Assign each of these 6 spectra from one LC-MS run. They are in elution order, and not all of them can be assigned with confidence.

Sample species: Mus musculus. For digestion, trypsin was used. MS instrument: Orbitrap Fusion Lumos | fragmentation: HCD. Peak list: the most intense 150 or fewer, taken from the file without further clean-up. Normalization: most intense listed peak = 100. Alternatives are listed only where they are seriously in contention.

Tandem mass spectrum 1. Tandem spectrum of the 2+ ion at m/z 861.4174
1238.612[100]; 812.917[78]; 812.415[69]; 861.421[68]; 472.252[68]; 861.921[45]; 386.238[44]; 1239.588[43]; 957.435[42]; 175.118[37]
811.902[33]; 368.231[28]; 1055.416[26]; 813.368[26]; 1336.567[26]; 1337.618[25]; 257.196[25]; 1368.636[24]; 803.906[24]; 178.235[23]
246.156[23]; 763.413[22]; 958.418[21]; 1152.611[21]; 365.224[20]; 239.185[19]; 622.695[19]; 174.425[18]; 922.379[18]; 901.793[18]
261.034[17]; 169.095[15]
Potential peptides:
1. KKEPAISSQNS(+79.97)PEAR, 80%
2. KKEPAISS(+79.97)QNSPEAR, 5%
From protein: Transcription elongation factor A protein 1 (Tcea1, P10711)
Labelled peaks for the leading candidate: PA internal 169.095, y1 175.118, b2-H2O 239.185, y2 246.156, b2 257.196, b3-H2O 368.231, b3 386.238, y4 472.252, parent-H3PO4 2+ 812.415, parent-H3PO4 2+ M+1 812.917, y9-H3PO4 957.435, y9 1055.416, b11-H3PO4 1152.611, y12-H3PO4 1238.612

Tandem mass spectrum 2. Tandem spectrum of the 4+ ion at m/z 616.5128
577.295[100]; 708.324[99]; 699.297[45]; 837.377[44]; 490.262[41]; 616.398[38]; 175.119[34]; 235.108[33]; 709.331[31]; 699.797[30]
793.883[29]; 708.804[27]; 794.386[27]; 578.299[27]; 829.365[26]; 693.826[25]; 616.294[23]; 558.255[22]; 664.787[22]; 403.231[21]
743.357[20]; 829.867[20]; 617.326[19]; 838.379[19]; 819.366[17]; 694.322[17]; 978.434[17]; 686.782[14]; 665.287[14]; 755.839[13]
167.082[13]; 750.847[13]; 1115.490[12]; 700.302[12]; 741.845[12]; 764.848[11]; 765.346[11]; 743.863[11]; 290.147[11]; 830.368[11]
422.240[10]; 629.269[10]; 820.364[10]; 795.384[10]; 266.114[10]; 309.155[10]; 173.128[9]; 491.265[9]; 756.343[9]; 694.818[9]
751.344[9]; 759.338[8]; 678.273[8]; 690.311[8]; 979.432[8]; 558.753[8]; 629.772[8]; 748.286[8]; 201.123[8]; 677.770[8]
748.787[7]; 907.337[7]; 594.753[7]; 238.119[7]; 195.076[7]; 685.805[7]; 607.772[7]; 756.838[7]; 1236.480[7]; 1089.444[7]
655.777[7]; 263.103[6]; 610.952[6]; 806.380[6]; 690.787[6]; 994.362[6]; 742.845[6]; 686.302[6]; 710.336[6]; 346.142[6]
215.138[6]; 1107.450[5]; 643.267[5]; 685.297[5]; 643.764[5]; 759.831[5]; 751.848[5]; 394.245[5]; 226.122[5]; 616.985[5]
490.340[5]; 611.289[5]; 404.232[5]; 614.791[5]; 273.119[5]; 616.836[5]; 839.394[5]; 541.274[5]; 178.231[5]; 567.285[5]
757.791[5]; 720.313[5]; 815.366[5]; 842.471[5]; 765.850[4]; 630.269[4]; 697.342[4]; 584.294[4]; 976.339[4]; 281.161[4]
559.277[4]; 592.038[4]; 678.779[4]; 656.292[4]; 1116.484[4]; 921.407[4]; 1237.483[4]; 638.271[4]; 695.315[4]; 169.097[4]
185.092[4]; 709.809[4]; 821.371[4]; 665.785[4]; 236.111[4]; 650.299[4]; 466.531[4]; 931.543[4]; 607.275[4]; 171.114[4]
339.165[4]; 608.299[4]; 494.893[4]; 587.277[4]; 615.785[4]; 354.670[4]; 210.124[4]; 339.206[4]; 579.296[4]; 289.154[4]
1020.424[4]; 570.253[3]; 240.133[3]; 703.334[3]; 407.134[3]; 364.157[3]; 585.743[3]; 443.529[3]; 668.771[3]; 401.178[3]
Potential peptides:
1. AS(+79.97)PALGSGHHDGSGDSLEMSSLDR, 98%
Labelled peaks: PA internal 169.097, LG internal 171.114, SL-CO internal 173.128, y1 175.119, SL internal 201.123, b3-H3PO4 238.119, y2-NH3 273.119, y5 2+ 289.154, y2 290.147, b4-H3PO4 309.155, y6 2+ 354.670, y3 403.231, y3 M+1 404.232, b4 407.134, b5-H3PO4 422.240, y4 490.262, y4 M+1 491.265, y5 577.295, y5 M+1 578.299, b14-H3PO4 2+ 607.275, b15-H3PO4 2+ 664.787, b15-H3PO4 2+ M+1 665.287, b15-H3PO4 2+ M+2 665.785, b16-H2O 2+ 748.286, b16-H2O 2+ M+1 748.787, b17-H3PO4 2+ 764.848, b17-H3PO4 2+ M+1 765.346, b17-H3PO4 2+ M+2 765.850, y7-H2O 819.366, y7-H2O M+1 820.364, y7-H2O M+2 821.371, b18-H3PO4 2+ 829.365, b18-H3PO4 2+ M+1 829.867, b18-H3PO4 2+ M+2 830.368, y7 837.377, y7 M+1 838.379, b13-H2O 1236.480, b13-H2O M+1 1237.483
Probable second peptide in the scan: DFTVSALHGDMDQKER, charge 3, m/z 616.96; its peaks: b2 263.103, y6 806.380, y7 921.407, y8 978.434, y9 1115.490

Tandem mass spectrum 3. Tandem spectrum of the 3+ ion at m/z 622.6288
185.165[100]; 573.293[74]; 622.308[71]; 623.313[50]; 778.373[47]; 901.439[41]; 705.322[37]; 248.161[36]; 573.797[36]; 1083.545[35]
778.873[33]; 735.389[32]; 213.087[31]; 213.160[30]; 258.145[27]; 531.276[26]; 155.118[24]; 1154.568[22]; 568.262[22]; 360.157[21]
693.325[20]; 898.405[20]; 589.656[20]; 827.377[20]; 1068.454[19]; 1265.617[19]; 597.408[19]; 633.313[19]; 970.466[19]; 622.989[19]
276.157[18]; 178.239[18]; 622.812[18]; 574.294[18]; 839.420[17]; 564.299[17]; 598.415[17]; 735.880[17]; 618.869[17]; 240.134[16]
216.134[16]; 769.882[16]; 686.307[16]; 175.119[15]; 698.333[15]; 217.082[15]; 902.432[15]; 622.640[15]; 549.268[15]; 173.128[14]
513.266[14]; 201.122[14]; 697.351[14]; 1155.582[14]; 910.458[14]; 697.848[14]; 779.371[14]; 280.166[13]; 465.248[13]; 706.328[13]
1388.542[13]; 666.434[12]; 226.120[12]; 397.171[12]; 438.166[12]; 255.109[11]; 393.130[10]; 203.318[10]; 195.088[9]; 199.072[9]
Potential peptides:
1. VLGSQEALS(+79.97)PVHYEEK, 99%
From protein: Amine oxidase [flavin-containing] A (Maoa, Q64133)
Labelled peaks: a2 185.165, b2 213.160, y2-H2O 258.145, y2 276.157, y4 568.262, y5 705.322, y5 M+1 706.328, y14-H3PO4 2+ 778.373, y14-H3PO4 2+ M+1 778.873, y14-H3PO4 2+ M+2 779.371, y14 2+ 827.377, y7 901.439, y8-H3PO4 970.466, y8 1068.454, y9-H3PO4 1083.545, y10-H3PO4 1154.568, y10-H3PO4 M+1 1155.582

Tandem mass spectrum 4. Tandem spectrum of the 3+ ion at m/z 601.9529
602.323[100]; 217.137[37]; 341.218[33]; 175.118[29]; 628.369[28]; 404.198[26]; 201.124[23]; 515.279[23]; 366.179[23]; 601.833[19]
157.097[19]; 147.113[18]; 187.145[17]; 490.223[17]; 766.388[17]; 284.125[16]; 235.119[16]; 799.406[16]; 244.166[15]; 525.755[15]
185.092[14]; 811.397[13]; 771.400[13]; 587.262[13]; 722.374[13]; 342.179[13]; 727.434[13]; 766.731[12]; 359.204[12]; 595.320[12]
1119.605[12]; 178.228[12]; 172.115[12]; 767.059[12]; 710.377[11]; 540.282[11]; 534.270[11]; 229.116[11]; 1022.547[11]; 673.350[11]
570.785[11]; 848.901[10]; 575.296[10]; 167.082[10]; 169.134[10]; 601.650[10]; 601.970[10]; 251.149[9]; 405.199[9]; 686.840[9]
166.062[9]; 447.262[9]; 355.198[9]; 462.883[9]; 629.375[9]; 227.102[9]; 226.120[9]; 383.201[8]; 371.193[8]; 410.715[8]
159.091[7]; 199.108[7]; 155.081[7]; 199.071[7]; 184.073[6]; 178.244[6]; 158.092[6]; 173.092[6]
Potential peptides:
1. SPSDLSPES(+79.97)PVLSSPPK, 95%
Labelled peaks: y1 147.113, a2 157.097, b2-H2O 167.082, b2 185.092, y2 244.166, y3 341.218, y9-H3PO4 2+ 447.262, y5 515.279, b6 587.262, y6 628.369, y6 M+1 629.375, y7 727.434, y10-H3PO4 1022.547, y11-H3PO4 1119.605

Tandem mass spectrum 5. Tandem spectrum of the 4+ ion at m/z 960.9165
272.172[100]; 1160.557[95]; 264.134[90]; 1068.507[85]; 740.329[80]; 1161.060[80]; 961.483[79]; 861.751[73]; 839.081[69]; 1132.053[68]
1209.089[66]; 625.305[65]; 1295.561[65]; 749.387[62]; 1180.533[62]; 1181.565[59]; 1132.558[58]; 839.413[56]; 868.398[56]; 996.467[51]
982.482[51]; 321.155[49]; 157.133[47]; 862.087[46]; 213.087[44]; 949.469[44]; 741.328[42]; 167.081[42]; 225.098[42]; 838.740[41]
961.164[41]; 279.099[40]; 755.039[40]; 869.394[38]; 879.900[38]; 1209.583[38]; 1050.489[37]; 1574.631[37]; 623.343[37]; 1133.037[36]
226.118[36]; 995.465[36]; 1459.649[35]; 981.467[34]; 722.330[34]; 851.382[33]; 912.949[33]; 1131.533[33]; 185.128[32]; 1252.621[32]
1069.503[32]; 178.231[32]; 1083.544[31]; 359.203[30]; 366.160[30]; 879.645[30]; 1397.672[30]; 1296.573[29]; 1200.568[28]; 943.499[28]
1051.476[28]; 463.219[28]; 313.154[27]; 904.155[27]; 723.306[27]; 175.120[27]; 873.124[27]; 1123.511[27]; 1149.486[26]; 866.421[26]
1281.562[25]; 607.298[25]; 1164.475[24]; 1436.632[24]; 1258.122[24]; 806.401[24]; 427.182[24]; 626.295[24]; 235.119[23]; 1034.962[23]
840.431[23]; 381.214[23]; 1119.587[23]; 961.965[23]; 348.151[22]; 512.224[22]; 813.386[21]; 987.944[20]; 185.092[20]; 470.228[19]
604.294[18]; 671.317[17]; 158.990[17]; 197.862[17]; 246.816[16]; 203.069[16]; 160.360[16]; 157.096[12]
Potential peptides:
1. MPHSAS(+79.97)FPDVDTTSNYHAQDYGSALSLQDHESPR, 50%
2. MPHS(+79.97)ASFPDVDTTSNYHAQDYGSALSLQDHESPR, 25%
Labelled peaks for the leading candidate: y1 175.120, y2 272.172, y5 2+ 313.154, b3-H2O 348.151, y3 359.203, b3 366.160, PDVD internal 427.182, y4-H2O 470.228, y5-H2O 607.298, y5 625.305, y6-H2O 722.330, y6-NH3 723.306, y6 740.329, y6 M+1 741.328, y7 868.398, y7 M+1 869.394, y8 981.467, b19-H3PO4 2+ 1034.962, y9-H2O 1050.489, b10-H3PO4 1051.476, y9 1068.507, y9 M+1 1069.503, y11 1252.621

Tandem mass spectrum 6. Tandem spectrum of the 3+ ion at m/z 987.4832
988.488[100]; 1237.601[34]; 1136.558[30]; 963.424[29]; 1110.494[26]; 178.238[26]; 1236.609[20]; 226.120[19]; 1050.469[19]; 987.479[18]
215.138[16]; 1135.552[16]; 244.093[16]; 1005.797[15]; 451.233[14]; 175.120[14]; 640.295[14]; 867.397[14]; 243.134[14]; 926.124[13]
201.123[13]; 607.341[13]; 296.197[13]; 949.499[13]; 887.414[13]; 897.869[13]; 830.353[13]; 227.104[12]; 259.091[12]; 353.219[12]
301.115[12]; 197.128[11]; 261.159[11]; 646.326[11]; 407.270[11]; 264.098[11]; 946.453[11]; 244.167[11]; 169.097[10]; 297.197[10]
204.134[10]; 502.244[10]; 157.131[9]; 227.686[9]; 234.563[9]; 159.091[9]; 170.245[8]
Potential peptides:
1. FAQENELMFLETSALTGENVEEAFLK, 90%
From protein: Ras-related protein Rab-4B (Rab4b, Q91ZR1)
Labelled peaks: y3 2+ 204.134, GEN internal 301.115, y3 407.270, y5 607.341, y8 949.499, b8 963.424, parent 3+ 987.479, b9 1110.494, y10 1135.552, y11 1236.609